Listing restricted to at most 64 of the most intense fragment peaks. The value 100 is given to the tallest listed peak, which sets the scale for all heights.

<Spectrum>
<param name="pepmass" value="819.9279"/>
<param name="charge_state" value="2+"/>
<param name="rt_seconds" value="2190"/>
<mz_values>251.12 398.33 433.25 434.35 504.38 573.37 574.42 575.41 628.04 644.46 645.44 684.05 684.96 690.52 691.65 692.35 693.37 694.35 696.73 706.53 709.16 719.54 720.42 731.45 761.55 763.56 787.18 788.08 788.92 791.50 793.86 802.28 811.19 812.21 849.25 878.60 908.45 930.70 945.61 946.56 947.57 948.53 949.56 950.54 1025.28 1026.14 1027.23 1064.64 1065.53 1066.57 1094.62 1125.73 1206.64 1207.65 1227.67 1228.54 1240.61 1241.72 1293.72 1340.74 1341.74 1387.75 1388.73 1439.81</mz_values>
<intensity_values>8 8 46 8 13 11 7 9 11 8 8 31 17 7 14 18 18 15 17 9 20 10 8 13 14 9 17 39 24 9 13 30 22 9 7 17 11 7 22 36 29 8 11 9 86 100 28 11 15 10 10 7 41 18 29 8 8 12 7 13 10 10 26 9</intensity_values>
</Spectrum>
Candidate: AQVIYDAFNLASAQK
Estimated confidence: 0.99
Formula: C74H115N19O23 | Mass error: -0.0 ppm | Bonds covered: 10 of 14 | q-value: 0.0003
Annotation: 433.25 [y4] | 504.38 [y5 +A] | 731.45 [y7 +NL] | 878.60 [y8 +F] | 949.56 [y9 +A] | 1064.64 [y10 +D] | 1227.67 [y11 +Y] | 1340.74 [y12 +I] | 1439.81 [y13 +V] | 575.41 [b5] | 690.52 [b6 +D] | 761.55 [b7 +A] | 908.45 [b8 +F] | 1206.64 [b11 +NLA] | 1293.72 [b12 +S] | 811.19 [prec-H2O²⁺] | 434.35 [y4 iso1] | 1207.65 [b11 iso1] | 1228.54 [y11 iso1] | 1341.74 [y12 iso1]

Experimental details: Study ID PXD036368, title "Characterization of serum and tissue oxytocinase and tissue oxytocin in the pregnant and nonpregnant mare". Source organism: Equus caballus. Cleaved with trypsin. Spectrometer: Orbitrap Fusion. Fragments were measured at unit resolution, so match them within 0.5 m/z.